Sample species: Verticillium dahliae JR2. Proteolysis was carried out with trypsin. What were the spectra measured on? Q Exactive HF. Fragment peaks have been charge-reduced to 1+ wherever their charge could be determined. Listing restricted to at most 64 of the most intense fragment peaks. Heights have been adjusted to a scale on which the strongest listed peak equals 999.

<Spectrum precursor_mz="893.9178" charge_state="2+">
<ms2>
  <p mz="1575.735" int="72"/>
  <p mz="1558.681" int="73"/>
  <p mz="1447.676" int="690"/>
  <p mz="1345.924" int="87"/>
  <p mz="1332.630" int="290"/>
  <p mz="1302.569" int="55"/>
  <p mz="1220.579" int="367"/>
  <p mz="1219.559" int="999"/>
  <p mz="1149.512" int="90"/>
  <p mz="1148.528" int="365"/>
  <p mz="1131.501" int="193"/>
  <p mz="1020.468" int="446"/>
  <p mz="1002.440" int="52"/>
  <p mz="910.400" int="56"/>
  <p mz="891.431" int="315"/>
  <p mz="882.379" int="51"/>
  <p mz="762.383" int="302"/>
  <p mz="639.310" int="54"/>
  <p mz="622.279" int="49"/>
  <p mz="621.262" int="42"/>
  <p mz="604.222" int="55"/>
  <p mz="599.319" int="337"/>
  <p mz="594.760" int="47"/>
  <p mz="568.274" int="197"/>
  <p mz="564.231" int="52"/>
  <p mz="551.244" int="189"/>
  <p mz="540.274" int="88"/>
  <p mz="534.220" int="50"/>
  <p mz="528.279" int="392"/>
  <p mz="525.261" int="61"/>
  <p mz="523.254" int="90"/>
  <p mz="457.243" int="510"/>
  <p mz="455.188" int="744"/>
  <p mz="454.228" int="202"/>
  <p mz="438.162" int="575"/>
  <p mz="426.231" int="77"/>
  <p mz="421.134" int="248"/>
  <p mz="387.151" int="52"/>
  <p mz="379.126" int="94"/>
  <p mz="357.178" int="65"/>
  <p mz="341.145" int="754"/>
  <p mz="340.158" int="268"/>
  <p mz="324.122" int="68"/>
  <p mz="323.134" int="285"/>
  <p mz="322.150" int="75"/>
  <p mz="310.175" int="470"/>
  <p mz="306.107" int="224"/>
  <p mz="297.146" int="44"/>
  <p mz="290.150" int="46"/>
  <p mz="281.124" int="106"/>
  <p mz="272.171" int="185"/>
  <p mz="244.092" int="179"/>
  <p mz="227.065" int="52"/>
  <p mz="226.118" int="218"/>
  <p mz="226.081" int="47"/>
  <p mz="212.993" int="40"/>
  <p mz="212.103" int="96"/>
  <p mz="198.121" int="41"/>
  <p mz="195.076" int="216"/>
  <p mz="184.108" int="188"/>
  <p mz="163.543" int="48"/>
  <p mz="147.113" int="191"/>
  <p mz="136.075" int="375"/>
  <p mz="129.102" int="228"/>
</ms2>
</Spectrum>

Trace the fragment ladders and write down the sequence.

Given a precursor m/z of 893.9178 and a charge of 2+, the neutral mass equals 1785.821 Da.

y series, C-terminal end first, starting from the mass of water plus a proton (19.018):
y1 147.113: +128.095 = K
y2 310.175: +163.062 = Y
y3 457.243: +147.068 = F
y4 528.279: +71.036 = A
y5 599.319: +71.040 = A
y6 762.383: +163.064 = Y
y7 891.431: +129.048 = E
y8 1020.468: +129.037 = E
y9 1148.528: +128.060 = Q
y10 1219.559: +71.031 = A
y12 1447.676: +228.117 = maybe D + L/I, or E + V; order not shown
y13 1575.735: +128.059 = Q
From the last y ion up to MH+: 211.09 = maybe N + P; order not shown

b-ion series, N-terminus onward, starting at 1.007 (a proton):
b2 212.103: +211.096 = maybe N + P; order not shown
b3 340.158: +128.055 = Q
b4 455.188: +115.030 = D
b5 568.274: +113.086 = L/I
b6 639.310: +71.036 = A

Reading, N- to C-terminus: [gap 211.096]QDLAQEEYAAFYK (unresolved stretches are given as masses). Read L as L or I.

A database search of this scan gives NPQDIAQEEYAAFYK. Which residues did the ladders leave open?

The gap of 211.096 is NP, calculated 211.096.
The peptide's calculated mass is 1785.821 Da.

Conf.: almost certain, 99%
Assignments: 129.102: y1-H2O; 136.075: immonium Y; 147.113: y1; 184.108: a2; 195.076: b2-NH3; 212.103: b2; 226.118: PQ internal; 244.092: QD internal; 290.150: AAF internal; 310.175: y2; 322.150: b3-H2O; 323.134: b3-NH3; 340.158: b3; 341.145: PQD internal; 357.178: QDI internal; 387.151: QEE internal; 438.162: b4-NH3; 454.228: PQDI internal; 455.188: b4; 457.243: y3; 528.279: y4; 540.274: a5; 551.244: b5-NH3; 568.274: b5; 599.319: y5; 622.279: b6-NH3; 639.310: b6; 762.383: y6; 891.431: y7; 1020.468: y8; 1131.501: y9-NH3; 1148.528: y9; 1219.559: y10; 1447.676: y12; 1575.735: y13